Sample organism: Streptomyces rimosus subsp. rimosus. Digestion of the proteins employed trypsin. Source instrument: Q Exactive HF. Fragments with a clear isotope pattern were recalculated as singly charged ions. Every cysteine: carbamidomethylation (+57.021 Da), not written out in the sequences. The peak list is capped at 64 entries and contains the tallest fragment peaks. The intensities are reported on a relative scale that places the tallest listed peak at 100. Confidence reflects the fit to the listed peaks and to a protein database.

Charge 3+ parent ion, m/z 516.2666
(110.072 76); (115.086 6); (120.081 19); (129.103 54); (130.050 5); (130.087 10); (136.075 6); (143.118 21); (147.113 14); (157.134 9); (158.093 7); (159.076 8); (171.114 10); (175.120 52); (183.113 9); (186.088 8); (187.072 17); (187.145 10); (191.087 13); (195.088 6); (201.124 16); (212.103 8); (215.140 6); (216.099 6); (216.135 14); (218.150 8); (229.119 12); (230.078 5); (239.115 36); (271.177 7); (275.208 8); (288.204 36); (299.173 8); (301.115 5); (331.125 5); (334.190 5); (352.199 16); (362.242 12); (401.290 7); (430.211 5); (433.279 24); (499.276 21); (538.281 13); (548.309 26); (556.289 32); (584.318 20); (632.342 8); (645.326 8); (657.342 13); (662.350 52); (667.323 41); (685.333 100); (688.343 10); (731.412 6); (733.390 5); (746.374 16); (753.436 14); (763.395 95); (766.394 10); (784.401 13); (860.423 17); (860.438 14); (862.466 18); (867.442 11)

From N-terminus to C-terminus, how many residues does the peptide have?
It contains 14 residues.

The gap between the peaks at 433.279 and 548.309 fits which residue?
Spacing 115.030 -> aspartate (D), residue mass 115.027.

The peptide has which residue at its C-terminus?
Lysine, i.e. K.

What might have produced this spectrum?
  HTIFGEVTNDASKK | 0.99

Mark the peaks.
110.072 immonium H, 120.081 immonium F, 129.103 y(1)-H2O, 130.087 y(1)-NH3, 147.113 y(1), 159.076 int. AS, 183.113 int. VT-H2O, 187.072 int. GE, 187.145 int. TI-CO, 201.124 int. VT, 215.140 int. TI, 216.099 int. TN, 216.135 int. SK, 229.119 int. EV, 230.078 int. ND, 239.115 b(2), 275.208 y(2), 301.115 int. NDA, 331.125 int. TND, 334.190 b(3)-H2O, 352.199 b(3), 362.242 y(3), 433.279 y(4), 538.281 b(5)-H2O, 548.309 y(5), 556.289 b(5), 645.326 y(6)-NH3, 657.342 a(6), 662.350 y(6), 667.323 b(6)-H2O, 685.333 b(6), 746.374 y(7)-NH3, 763.395 y(7), 766.394 b(7)-H2O, 784.401 b(7), 862.466 y(8), 867.442 b(8)-H2O

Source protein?
Peptidyl-prolyl cis-trans isomerase (cypB, A0ABY3Z7H8), residues 131 to 144.

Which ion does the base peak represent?
For m/z 685.333, the assignment is b(6): the first 6 residues (HTIFGE), charge 1+.

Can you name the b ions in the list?
b2, b3, b5, b6 and b7.